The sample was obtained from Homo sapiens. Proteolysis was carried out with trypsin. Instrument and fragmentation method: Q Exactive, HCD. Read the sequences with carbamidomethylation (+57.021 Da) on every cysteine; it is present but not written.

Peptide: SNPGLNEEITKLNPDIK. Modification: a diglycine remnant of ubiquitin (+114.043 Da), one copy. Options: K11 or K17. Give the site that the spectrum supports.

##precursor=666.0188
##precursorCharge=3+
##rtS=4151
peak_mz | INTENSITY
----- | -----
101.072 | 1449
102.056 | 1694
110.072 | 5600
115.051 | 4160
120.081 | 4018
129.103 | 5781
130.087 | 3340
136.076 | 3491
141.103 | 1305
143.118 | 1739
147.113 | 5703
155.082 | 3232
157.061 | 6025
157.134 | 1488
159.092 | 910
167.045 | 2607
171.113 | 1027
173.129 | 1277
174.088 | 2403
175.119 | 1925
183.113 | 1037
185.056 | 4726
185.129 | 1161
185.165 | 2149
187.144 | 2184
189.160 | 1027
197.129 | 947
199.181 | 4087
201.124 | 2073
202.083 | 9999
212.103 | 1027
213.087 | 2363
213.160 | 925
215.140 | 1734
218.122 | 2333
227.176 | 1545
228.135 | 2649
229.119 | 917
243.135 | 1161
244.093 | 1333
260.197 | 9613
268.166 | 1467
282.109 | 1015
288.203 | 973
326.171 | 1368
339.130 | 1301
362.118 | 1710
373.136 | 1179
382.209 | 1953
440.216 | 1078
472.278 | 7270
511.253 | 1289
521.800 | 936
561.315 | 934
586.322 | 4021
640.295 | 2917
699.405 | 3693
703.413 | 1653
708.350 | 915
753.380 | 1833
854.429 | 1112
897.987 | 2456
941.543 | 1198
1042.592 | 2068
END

SNPGLNEEITK(gg)LNPDIK, modified at K11. The signal assigned to y1 at 147.113, y2 at 260.197 and y4 at 472.278 is compatible with K11 and not with K17.

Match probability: 99%
Ion assignments: imm(E) (102.056), y1-H2O (129.103), y1-NH3 (130.087), y1 (147.113), a2 (174.088), b2-NH3 (185.056), b2 (202.083), y2 (260.197), int(PGL) (268.166), b3-NH3 (282.109), int(PDI) (326.171), b4-NH3 (339.130), int(NEE) (373.136), int(NPGL) (382.209), int(LNPD) (440.216), y4 (472.278), int(PGLNE) (511.253), y8^2+ (521.800), y5 (586.322), int(PGLNEE) (640.295), y6 (699.405), y15^2+ (897.987), y7 (941.543), y8 (1042.592)